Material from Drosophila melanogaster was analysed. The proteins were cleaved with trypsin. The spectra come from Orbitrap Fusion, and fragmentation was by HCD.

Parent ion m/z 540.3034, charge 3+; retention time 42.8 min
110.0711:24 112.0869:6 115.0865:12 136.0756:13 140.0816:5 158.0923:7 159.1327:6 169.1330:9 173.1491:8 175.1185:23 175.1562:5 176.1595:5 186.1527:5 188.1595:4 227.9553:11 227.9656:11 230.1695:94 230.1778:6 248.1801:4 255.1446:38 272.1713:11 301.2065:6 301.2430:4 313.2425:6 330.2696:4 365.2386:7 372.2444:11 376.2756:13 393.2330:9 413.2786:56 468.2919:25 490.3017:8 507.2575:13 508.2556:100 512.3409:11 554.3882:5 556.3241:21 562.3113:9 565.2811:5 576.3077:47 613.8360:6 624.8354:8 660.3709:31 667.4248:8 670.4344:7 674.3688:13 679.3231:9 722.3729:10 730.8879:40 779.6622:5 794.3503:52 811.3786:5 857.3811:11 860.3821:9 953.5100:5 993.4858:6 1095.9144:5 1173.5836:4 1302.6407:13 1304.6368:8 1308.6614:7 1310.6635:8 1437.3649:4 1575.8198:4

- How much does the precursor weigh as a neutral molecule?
  Evaluating 3 × (m/z − 1.00728) gives 1617.888 Da.

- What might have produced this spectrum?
  [TMT6plex]-YDGNDK[TMT6plex]PVPR [near certain]

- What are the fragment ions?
  - 112.0869: imm. R-NH3
- 136.0756: imm. Y
- 158.0923: y1-NH3
- 175.1185: y1
- 230.1695: intact tag
- 255.1446: y2-NH3
- 272.1713: y2
- 365.2386: a1
- 393.2330: b1
- 413.2786: y5^2
- 468.2919: y4
- 508.2556: b2
- 554.3882: internal K[TMT6plex]PV
- 556.3241: y8^2
- 565.2811: b3
- 576.3077: b6^2
- 613.8360: y9^2
- 624.8354: b7^2
- 674.3688: b8^2
- 679.3231: b4
- 794.3503: b5

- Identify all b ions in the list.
  b1, b2, b3, b4, b5, b6, b7 and b8.